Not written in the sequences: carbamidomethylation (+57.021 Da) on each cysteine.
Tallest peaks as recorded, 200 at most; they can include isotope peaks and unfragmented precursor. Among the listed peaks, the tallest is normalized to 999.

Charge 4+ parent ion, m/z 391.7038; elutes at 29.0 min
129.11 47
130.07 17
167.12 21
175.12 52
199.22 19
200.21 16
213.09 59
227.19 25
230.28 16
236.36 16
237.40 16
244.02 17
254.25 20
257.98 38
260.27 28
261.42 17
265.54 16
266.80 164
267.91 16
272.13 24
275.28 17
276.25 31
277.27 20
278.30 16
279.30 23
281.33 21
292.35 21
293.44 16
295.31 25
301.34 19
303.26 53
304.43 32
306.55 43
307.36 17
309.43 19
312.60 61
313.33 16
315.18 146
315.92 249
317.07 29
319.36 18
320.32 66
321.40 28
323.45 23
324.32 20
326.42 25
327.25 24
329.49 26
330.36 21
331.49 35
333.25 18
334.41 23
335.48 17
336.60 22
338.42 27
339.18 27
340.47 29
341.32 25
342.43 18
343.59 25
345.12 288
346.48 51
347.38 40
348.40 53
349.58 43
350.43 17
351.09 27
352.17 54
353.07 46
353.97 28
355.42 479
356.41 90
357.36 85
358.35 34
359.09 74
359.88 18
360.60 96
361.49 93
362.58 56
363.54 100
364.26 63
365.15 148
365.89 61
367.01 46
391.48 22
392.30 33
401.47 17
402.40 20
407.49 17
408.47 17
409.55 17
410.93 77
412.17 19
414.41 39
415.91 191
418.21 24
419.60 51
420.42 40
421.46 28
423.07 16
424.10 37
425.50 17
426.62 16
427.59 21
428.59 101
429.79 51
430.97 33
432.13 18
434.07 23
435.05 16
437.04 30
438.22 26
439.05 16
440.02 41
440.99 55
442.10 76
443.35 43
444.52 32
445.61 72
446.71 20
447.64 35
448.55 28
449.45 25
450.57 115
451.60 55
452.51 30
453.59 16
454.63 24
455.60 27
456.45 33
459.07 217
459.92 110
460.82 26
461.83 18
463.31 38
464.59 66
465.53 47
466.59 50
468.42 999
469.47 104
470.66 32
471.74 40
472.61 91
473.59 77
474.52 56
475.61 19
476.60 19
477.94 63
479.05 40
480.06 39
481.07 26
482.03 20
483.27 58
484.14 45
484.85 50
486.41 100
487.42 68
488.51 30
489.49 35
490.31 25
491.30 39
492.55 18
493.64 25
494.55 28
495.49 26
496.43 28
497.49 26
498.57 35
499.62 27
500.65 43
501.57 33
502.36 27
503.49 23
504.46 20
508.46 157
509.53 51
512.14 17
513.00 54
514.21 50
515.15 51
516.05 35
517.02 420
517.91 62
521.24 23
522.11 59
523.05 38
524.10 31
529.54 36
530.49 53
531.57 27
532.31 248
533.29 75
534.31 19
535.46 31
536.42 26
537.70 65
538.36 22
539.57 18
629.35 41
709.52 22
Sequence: YRPDPPEPPKPDR, 99%
Formula: C70H106N20O21
Bond coverage: 5 of 12
Source protein: Bent, isoform F (bt, D1YSG0)
Taxon: Drosophila melanogaster
Order not shown by the fragments: Y1-R2, P3-D4, P8-R13
Identified fragments:
m/z 266.80: b4++
m/z 315.18: b5++
m/z 345.12: y9+++
m/z 355.42: y6++
m/z 363.54: b6++
m/z 415.91: y11+++
m/z 428.59: b7++
m/z 468.42: y8++
m/z 517.02: y9++
m/z 532.31: b4
m/z 533.29: b4 iso1

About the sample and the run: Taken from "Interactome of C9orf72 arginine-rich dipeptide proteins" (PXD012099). The sample was prepared from Drosophila melanogaster. Sample details: material: brain (adult neurons); genotype: elavGS-driven polyPR (90-100 repeats) with GSTAP tag; treatment: bait: polyPR; extract: tandem affinity purification (GSTAP). The digesting enzyme was trypsin. Tandem mass spectra were obtained on LTQ Orbitrap Velos by means of CID fragmentation. Low-resolution MS/MS; allow 0.5 m/z on fragment masses.